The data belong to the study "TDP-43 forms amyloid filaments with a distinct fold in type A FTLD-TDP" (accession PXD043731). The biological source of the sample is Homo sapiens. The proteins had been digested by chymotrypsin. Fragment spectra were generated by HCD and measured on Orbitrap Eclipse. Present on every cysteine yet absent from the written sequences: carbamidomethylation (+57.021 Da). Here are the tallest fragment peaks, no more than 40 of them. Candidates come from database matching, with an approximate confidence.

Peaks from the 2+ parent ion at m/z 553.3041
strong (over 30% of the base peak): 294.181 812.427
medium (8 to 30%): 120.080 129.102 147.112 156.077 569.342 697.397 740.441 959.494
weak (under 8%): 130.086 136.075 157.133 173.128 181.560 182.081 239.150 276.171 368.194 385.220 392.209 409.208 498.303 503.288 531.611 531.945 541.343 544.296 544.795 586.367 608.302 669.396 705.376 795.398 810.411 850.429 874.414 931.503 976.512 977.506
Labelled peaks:
m/z 147.112: y1 +K
m/z 294.181: y2 +F
m/z 409.208: y3 +D
m/z 608.302: y5 +AQ
m/z 850.429: y7 +EI
m/z 385.220: b3 +VRE
m/z 498.303: b4 +I
m/z 569.342: b5 +A
m/z 697.397: b6 +Q
m/z 812.427: b7 +D
m/z 959.494: b8 +F
m/z 129.102: y1-18
m/z 130.086: y1-17
m/z 239.150: b2-17
m/z 368.194: b3-17
m/z 276.171: b5-18^2+
m/z 795.398: b7-17
m/z 541.343: a5
m/z 931.503: a8
m/z 544.296: prec-18^2+
m/z 544.795: prec-17^2+
m/z 120.080: F immonium
Match: VREIAQDFK
Posterior probability: 99%
Alternative assignments: nothing close
Chemical formula: C49H80N14O15 | Error: +0.8 ppm | Matched intensity: 78% | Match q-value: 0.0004 | Measured neutral mass: 1104.594 Da